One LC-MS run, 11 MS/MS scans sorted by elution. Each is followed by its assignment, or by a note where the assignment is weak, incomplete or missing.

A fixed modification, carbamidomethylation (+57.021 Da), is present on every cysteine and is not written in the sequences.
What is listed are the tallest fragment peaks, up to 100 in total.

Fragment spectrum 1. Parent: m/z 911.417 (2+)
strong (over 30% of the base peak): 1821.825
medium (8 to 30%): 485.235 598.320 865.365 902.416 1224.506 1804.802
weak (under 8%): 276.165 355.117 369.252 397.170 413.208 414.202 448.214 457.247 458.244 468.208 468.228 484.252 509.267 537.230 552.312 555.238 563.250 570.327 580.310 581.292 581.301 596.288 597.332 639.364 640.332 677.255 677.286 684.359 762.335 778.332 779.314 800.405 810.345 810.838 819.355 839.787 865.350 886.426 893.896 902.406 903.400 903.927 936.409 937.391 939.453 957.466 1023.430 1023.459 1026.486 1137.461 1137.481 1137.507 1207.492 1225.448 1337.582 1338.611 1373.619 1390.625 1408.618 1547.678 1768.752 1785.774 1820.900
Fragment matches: 276.165: y2, 397.170: b4-NH3, 414.202: b4, 448.214: y4, 468.208: b5-NH3, 485.235: b5, 563.250: y5, 570.327: a6, 580.310: b6-H2O, 581.292: b6-NH3, 598.320: b6, 677.286: y6, 762.335: y15++, 778.332: y7, 810.345: y16-H2O++, 810.838: y16-NH3++, 819.355: y16++, 865.365: y8, 886.426: b9, 902.406: precursor-H2O++, 936.409: y9, 939.453: b10-H2O, 957.466: b10, 1023.430: y10, 1026.486: b11-H2O, 1137.481: y11, 1207.492: y12-NH3, 1224.506: y12, 1337.582: y13, 1390.625: y14-H2O, 1408.618: y14, 1821.825: precursor
Rank 1: LANN(+0.98)ALSNSASTNDGDTR (low, 60%); or LAN(+0.98)NALSNSASTNDGDTR (very low, 35%)
Localization is not certain.

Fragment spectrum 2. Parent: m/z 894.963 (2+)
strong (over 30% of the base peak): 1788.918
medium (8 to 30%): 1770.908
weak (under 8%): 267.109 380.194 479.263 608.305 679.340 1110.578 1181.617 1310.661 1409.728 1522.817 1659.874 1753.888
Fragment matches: 267.109: b2, 380.194: b3, 479.263: b4, 608.305: b5, 679.340: b6, 1110.578: y9, 1181.617: y10, 1310.661: y11, 1409.728: y12, 1522.817: y13, 1659.874: y14, 1788.918: precursor
Rank 1: EHLVEATN(+0.98)TEVKVYR (medium, 70%); or something unlisted (very low, 30%)

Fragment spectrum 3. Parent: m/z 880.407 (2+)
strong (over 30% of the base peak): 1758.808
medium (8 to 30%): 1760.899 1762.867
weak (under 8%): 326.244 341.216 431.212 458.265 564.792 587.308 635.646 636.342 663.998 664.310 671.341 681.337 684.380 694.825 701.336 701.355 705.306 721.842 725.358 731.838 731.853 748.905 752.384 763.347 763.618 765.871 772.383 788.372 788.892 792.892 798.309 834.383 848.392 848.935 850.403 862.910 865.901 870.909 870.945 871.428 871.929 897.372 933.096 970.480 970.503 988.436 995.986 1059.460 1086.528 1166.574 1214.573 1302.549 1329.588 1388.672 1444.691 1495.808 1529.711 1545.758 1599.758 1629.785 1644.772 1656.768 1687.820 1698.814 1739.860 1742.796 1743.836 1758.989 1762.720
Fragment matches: 431.212: b4, 671.341: y5, 721.842: y12++, 970.503: y8, 1214.573: y10, 1329.588: y11, 1644.772: y14
Rank 1: N(+0.98)TTIDEDGNKTFEFK (medium, 65%); or something unlisted (very low, 35%)

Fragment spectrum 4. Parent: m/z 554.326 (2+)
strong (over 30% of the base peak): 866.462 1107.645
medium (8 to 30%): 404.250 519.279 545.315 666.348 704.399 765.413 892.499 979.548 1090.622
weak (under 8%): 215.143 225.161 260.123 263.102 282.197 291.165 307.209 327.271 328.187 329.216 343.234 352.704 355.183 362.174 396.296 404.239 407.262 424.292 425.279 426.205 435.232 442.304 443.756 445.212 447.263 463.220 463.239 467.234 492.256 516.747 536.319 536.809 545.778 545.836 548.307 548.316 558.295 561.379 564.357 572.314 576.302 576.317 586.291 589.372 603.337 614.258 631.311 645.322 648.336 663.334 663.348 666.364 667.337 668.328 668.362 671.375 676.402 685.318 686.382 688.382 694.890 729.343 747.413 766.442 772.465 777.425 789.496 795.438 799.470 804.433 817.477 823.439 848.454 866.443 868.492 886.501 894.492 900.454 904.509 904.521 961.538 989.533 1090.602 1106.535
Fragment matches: 225.161: b2-NH3, 263.102: internal-FD, 291.165: y3, 343.234: b3, 352.704: b6++, 362.174: internal-VFD, 404.250: y4, 424.292: b4-H2O, 425.279: b4-NH3, 442.304: b4, 443.756: b8-H2O++, 463.220: internal-TVFD, 519.279: y5, 545.315: precursor-H2O++, 561.379: a5, 589.372: b5, 648.336: y6-H2O, 666.348: y6, 676.402: a6, 686.382: b6-H2O, 704.399: b6, 747.413: y7-H2O, 765.413: y7, 799.470: b7-H2O, 817.477: b7, 848.454: y8-H2O, 866.462: y8, 886.501: b8-H2O, 904.509: b8, 961.538: b9, 979.548: y9, 1107.645: precursor
Rank 1: KLTVFDISGK (high, 99%)

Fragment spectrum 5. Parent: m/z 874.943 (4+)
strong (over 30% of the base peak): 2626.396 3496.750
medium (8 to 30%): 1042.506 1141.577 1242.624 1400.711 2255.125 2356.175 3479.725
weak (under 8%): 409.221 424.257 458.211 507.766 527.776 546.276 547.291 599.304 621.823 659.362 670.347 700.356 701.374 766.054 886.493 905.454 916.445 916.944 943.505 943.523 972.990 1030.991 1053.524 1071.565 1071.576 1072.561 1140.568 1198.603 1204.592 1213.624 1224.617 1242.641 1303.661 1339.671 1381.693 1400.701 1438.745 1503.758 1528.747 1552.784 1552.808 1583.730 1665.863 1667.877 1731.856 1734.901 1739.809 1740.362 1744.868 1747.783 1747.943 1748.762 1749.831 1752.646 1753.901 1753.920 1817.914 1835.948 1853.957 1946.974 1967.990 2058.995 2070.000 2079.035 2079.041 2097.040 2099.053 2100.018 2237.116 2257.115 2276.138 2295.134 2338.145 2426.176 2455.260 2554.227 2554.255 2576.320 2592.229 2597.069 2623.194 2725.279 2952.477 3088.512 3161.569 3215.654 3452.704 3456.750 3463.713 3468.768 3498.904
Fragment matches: 409.221: y3, 424.257: internal-PVNL, 527.776: y9-NH3++, 546.276: y4, 621.823: b11++, 659.362: y5, 670.347: b12++, 886.493: y7, 905.454: b8, 916.445: y16++, 916.944: y16++ 13C, 943.505: y8, 972.990: y17++, 1042.506: b9, 1071.565: y9, 1141.577: b10, 1204.592: b22-H2O++, 1224.617: b11-H2O, 1242.624: b11, 1303.661: y11, 1339.671: b12, 1400.711: y12, 1438.745: b13, 1552.784: b14, 1665.863: b15, 1734.901: b16-H2O, 1744.868: y15, 1835.948: b17-H2O, 1853.957: b17, 1967.990: b18, 2058.995: y18, 2079.035: b19-H2O, 2097.040: b19, 2237.116: y20-H2O, 2255.125: y20, 2295.134: b21, 2338.145: y21-H2O, 2356.175: y21, 2426.176: b22, 2455.260: y22, 2554.227: b23, 2725.279: b25, 3088.512: b28, 3496.750: precursor
Rank 1: TGTNDRFIHVTPVNLSTNQ(+0.98)PTMQGNIIHAYR (medium, 75%); or TGTNDRFIHVTPVNLSTN(+0.98)QPTMQGNIIHAYR (very low, 20%)
Localization is not certain.

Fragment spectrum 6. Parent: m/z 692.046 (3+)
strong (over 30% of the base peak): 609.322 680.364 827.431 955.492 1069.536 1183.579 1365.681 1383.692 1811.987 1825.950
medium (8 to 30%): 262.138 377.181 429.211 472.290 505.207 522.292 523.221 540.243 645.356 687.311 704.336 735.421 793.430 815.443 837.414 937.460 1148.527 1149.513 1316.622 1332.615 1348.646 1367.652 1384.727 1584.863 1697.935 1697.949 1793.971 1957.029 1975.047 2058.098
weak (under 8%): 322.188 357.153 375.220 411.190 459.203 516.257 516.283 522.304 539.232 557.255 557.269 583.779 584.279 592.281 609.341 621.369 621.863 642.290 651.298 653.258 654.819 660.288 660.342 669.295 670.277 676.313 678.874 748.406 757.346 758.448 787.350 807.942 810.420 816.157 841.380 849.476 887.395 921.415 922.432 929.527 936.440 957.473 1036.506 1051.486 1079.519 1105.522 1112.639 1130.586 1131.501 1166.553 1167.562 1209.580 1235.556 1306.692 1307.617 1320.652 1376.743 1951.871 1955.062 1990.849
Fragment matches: 377.181: b3, 621.369: y12++, 645.356: y6, 678.874: y13++, 735.421: y14++, 758.448: y7, 849.476: y16++, 1584.863: y15, 1697.949: y16, 1793.971: y17-H2O, 1811.987: y17, 1957.029: y18-H2O, 1975.047: y18
Rank 1: VYNLDIN(+0.98)GLKNALSN(+0.98)APKK (fairly high, 90%); or VYNLDINGLKN(+0.98)ALSN(+0.98)APKK (very low, 5%)
Localization is not certain.

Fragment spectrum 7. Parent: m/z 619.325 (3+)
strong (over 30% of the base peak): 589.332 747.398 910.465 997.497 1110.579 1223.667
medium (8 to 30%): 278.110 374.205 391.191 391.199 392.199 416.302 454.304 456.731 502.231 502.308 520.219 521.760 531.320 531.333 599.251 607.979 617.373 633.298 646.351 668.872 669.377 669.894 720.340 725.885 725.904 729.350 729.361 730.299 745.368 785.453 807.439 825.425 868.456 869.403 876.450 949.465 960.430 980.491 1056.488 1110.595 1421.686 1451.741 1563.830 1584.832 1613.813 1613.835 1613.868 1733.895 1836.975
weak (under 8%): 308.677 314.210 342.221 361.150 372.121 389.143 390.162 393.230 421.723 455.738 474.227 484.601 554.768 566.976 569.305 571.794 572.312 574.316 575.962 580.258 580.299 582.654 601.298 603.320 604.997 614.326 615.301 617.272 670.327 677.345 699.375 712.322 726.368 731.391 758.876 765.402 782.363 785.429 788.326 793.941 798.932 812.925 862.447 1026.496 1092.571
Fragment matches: 314.210: internal-LLS, 374.205: y6++, 389.143: b3-NH3, 391.199: internal-YNL, 416.302: y3, 454.304: internal-NLLL, 455.738: y7++, 520.219: b4, 531.320: y4, 603.320: y10-H2O++, 633.298: b5, 646.351: y5, 668.872: y11++, 669.377: y11++ 13C, 725.904: y12++, 729.361: b6-NH3, 747.398: y6, 798.932: y13-NH3++, 807.439: y13++, 862.447: y14-H2O++, 910.465: y7, 997.497: y8, 1092.571: y9-H2O, 1110.579: y9, 1223.667: y10, 1613.868: y13
Rank 1: NQYNLLLSYTN(+0.98)DIRK (medium, 80%); or NQYNILLSYTN(+0.98)DIRK (very low, 20%)
The sequence fits with Ile and with Leu.

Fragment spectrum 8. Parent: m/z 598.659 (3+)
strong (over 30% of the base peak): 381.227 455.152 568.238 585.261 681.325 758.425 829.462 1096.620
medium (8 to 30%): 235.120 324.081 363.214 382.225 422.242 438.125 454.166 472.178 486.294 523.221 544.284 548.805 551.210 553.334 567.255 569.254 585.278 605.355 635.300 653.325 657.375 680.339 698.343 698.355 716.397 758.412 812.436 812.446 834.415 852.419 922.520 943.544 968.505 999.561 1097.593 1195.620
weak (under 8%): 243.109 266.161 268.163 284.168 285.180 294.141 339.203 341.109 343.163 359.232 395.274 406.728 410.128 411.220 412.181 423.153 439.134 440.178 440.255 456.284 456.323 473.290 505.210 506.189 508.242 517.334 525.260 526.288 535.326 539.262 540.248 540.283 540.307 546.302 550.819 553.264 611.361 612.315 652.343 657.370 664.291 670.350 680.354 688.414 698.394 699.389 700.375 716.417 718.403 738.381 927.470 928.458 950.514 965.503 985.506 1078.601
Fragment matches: 235.120: internal-PH, 243.109: b2, 266.161: y2-H2O, 268.163: internal-IPG, 284.168: y2, 339.203: internal-PGIA, 341.109: b3-NH3, 343.163: internal-N(+0.98)NL, 363.214: y3-H2O, 381.227: y3, 454.166: b4-H2O, 455.152: b4-NH3, 472.178: b4, 540.307: y10-NH3++, 544.284: y4, 548.805: y10++, 553.334: internal-PGIATL, 567.255: b5-H2O, 568.238: b5-NH3, 585.261: b5, 605.355: y11++, 657.370: y5, 670.350: a6, 680.339: b6-H2O, 681.325: b6-NH3, 698.343: b6, 758.425: y6, 812.436: y7-NH3, 829.462: y7, 834.415: b8-H2O, 852.419: b8, 965.503: b9, 999.561: y9, 1078.601: y10-H2O, 1096.620: y10
Rank 1: QNN(+0.98)NLIPGIATLYPHK (medium, 65%); or QN(+0.98)NNLIPGIATLYPHK (very low, 25%); or QNNN(+0.98)LIPGIATLYPHK (very low, 5%)
Localization is not certain.

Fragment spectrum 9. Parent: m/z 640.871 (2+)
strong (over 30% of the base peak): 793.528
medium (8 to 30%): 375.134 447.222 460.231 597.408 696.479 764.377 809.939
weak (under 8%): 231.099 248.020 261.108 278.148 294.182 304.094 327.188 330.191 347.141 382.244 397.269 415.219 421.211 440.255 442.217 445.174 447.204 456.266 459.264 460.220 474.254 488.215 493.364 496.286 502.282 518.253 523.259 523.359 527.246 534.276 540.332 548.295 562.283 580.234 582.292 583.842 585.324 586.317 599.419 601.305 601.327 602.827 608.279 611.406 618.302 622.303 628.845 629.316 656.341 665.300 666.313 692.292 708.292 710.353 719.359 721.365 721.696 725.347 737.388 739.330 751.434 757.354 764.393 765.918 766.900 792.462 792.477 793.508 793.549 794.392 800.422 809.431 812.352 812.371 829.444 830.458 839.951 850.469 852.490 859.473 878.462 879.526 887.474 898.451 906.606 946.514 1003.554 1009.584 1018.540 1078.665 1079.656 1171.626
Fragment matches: 294.182: internal-PVP, 304.094: internal-MGN(+0.98), 347.141: a4, 375.134: b4, 397.269: y7++, 460.220: a5, 488.215: b5, 597.408: y5, 696.479: y6, 793.528: y7, 906.606: y8, 1078.665: y10
Rank 1: AMGN(+0.98)IPVPIIVR (low, 50%); or something unlisted (low, 50%)

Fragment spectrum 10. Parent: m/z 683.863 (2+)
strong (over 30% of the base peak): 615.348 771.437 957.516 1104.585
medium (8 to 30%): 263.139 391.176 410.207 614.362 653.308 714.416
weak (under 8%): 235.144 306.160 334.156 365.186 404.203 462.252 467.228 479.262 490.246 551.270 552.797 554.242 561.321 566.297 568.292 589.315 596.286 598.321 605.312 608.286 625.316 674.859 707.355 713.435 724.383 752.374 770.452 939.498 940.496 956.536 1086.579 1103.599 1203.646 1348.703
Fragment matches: 235.144: a2, 263.139: b2, 306.160: internal-FW-CO, 334.156: internal-FW, 391.176: internal-FWG, 410.207: b3, 479.262: y8++, 490.246: internal-VFWG, 552.797: y9++, 568.292: a4, 596.286: b4, 598.321: y5-NH3, 615.348: y5, 625.316: a5, 653.308: b5, 674.859: precursor-H2O++, 714.416: y6, 724.383: a6, 752.374: b6, 771.437: y7, 939.498: y8-H2O, 940.496: y8-NH3, 957.516: y8, 1086.579: y9-H2O, 1104.585: y9, 1203.646: y10
Rank 1: YVFWGVPITQ(+0.98)R (fairly high, 95%)

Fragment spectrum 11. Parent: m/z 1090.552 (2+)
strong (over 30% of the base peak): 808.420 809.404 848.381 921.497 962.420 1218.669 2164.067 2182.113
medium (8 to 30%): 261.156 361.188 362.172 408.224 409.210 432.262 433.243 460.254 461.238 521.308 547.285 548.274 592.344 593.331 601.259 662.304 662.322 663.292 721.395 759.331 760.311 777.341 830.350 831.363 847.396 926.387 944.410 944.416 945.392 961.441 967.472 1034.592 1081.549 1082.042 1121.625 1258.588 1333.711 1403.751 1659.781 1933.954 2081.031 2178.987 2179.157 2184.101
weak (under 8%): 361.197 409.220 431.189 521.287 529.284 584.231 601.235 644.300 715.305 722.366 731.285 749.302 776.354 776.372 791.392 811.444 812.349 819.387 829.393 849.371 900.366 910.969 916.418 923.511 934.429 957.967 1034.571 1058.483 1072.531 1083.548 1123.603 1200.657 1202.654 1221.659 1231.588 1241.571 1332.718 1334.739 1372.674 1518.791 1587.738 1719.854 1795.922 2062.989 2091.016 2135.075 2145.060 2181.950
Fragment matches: 261.156: y2, 362.172: b3, 408.224: y3, 433.243: a4, 461.238: b4, 521.308: y4, 548.274: b5, 592.344: y5, 663.292: b6, 721.395: y6, 759.331: b7-H2O, 760.311: b7-NH3, 777.341: b7, 791.392: y7-NH3, 808.420: y7, 831.363: b8-NH3, 848.381: b8, 921.497: y8, 934.429: a9, 944.410: b9-H2O, 945.392: b9-NH3, 962.420: b9, 967.472: y18++, 1034.592: y9, 1081.549: precursor-H2O++, 1082.042: precursor-NH3++, 1121.625: y10, 1200.657: y11-H2O, 1218.669: y11, 1241.571: b12-H2O, 1332.718: y12, 1333.711: y12 13C, 1372.674: b13, 1403.751: y13, 1659.781: b16, 1719.854: y16, 1933.954: y18, 2062.989: y19-H2O, 2081.031: y19
Rank 1: VFN(+0.98)VSDNANPSLISEAIFNK (low, 55%); or VFNVSDN(+0.98)ANPSLISEAIFNK (low, 40%)
Localization is not certain.

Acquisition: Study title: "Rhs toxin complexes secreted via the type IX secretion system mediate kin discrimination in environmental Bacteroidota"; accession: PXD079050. Sample species: Chryseobacterium nematophagum. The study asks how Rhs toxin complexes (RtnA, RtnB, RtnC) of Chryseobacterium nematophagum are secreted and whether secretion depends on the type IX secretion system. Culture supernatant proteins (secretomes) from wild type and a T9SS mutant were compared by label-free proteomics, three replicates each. Recorded for this sample: material: culture supernatant (secreted proteins); genotype: wild type; time: overnight culture; extract: TCA precipitation. Enzyme: trypsin. The measurements were made on timsTOF HT.